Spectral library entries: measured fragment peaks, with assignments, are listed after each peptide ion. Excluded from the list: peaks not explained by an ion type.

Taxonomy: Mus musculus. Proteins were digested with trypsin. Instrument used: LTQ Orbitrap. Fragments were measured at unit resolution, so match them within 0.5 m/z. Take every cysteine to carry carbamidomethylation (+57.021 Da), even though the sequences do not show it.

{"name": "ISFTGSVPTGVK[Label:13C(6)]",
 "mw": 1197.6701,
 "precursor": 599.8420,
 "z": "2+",
 "peak_mz": [431.4,449.2,490.8,499.8,507.5,575.4,590.9,674.2,675.3,692.3,693.6,732.5,750.5,851.6,947.7,998.6,1028.5,1046.6,1085.5],
 "relInt": [5.0,9.6,14.8,24.6,30.9,4.6,100.0,13.5,1.6,10.1,13.1,2.3,44.0,21.5,3.6,17.0,2.5,4.3,5.2],
 "annotation": ["b4-H2O","b4","y10-H2O(2+)","y10(2+)","y5","b6-H2O","parent-H2O(2+)","b7-H2O","b7-H2O iso1","b7","y7","y8-H2O","y8","y9","b10","y10","b11-H2O","b11","y11"]}
Confidence: 99%

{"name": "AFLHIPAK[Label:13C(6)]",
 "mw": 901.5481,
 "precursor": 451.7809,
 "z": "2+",
 "peak_mz": [321.2,332.4,342.9,416.3,434.3,435.4,442.6,469.2,684.5,750.4],
 "relInt": [36.2,14.3,32.0,16.1,100.0,29.1,56.2,20.5,49.2,12.4],
 "annotation": ["y3","b3","y6(2+)","y7(2+) or y4-H2O","y4","y4 iso1","parent-H2O(2+)","b4","y6","b7"]}
Confidence: 99%